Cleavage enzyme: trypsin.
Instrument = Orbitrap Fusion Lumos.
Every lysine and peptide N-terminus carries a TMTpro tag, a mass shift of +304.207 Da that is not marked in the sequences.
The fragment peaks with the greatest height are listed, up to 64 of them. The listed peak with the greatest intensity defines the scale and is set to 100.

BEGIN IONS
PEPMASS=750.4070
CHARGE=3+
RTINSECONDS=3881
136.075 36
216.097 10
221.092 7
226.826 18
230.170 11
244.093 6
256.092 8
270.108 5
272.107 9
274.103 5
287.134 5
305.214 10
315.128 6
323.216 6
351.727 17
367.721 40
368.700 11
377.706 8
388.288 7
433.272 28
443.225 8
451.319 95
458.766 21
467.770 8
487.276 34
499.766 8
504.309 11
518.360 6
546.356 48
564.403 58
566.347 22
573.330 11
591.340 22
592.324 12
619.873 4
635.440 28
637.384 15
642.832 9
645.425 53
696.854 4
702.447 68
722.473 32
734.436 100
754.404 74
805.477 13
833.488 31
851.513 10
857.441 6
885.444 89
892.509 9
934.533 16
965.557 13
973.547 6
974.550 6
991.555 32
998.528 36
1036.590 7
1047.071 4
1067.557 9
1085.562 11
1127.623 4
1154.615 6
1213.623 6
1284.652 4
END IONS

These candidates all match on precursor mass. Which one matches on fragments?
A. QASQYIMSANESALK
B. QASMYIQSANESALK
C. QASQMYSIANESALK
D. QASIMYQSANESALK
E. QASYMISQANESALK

E, i.e. QASYMISQANESALK.

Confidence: 99%
Assigned peaks:
| m/z | ion |
|---|---|
| 136.075 | Imm-Y |
| 216.097 | int. SQ |
| 244.093 | int. NE |
| 287.134 | int. SQA |
| 305.214 | tag ion |
| 315.128 | int. ANE |
| 433.272 | b1 |
| 451.319 | y1 |
| 504.309 | b2 |
| 564.403 | y2 |
| 573.330 | b3-H2O |
| 591.340 | b3 |
| 635.440 | y3 |
| 722.473 | y4 |
| 754.404 | b4 |
| 851.513 | y5 |
| 885.444 | b5 |
| 965.557 | y6 |
| 998.528 | b6 |
| 1036.590 | y7 |
| 1067.557 | b7-H2O |
| 1085.562 | b7 |
| 1213.623 | b8 |
| 1284.652 | b9 |